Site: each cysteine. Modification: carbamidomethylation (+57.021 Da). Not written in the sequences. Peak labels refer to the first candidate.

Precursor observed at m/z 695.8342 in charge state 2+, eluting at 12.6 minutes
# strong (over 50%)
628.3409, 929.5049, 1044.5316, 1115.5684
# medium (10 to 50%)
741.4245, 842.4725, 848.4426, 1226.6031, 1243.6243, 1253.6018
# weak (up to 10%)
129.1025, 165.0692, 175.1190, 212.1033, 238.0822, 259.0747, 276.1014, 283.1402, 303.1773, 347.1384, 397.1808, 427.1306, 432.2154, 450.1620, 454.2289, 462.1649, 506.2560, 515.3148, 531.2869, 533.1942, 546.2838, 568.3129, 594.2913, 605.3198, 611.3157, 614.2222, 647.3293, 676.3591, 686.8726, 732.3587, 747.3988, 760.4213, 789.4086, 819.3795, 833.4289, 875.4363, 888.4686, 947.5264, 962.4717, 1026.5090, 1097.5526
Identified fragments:
y1 +R 175.1190
y2 +Q 303.1773
y3 +E 432.2154
y4 +V 531.2869
y5 +P 628.3409
y6 +L 741.4245
y7 +T 842.4725
y8 +S 929.5049
y9 +D 1044.5316
y10 +A 1115.5684
y11 +Q 1243.6243
b2 +M(+15.99)Q 276.1014
b3 +A 347.1384
b4 +D 462.1649
y5-NH3 611.3157
y10-H2O 1097.5526
y11-NH3 1226.6031
b2-CH4SO 212.1033
b2-NH3 259.0747
b3-CH4SO 283.1402
int(PVEQ) 454.2289
Peptide: M(+15.99)QADSTLPVEQR [99%]
Mods: oxidation on M1; Elemental formula: C56H95N17O22S; Monoisotopic mass: 1389.6558 Da; Matched intensity: 82%; Backbone bonds with an ion: 11 of 11; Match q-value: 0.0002; Observed mass: 1389.654 Da; Order not fixed by the main ion series: none

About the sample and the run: The sample is from Polytomella sp. SAG 198.80. Total cell proteins stacked in 12% SDS-PAGE, in-gel trypsin digestion; nanoLC-MS/MS on Ultimate 3000 RSLCnano with C18 column (80 min gradient) and Q Exactive HF; label-free MS1 quantification. Conditions of this sample: strain: SAG 198.80; material: cells; medium: HBP medium with butyrate (1 gC/L); time: exponential growth phase. Enzymatic digestion was performed using trypsin. Source instrument: Q Exactive HF.